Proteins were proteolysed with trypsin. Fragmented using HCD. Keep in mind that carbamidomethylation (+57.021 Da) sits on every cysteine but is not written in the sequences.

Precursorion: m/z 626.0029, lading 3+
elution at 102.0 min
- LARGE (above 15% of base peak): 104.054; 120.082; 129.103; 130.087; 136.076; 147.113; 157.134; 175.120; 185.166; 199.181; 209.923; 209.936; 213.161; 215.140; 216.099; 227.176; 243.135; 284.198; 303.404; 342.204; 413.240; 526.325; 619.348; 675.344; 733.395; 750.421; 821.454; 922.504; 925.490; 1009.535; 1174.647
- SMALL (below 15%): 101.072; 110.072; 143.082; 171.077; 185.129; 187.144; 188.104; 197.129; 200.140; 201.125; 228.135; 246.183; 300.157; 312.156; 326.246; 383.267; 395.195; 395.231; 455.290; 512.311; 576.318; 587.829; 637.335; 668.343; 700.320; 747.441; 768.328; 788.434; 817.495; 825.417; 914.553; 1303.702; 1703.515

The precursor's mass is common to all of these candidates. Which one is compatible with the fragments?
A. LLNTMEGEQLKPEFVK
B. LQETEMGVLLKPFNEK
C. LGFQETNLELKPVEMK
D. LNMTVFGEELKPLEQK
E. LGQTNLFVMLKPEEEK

The answer is A, LLNTMEGEQLKPEFVK.

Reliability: 0.99
Annotation:
- Q immonium, 101.072
- M immonium, 104.054
- F immonium, 120.082
- y(1)-H2O, 129.103
- y(1)-NH3, 130.087
- y(1), 147.113
- y(3)^2+, 197.129
- a(2), 199.181
- b(2), 227.176
- y(2), 246.183
- y(10)^2+, 587.829
- y(5), 619.348
- y(6), 747.441
- y(14)^2+, 825.417
- y(10), 1174.647
- y(11), 1303.702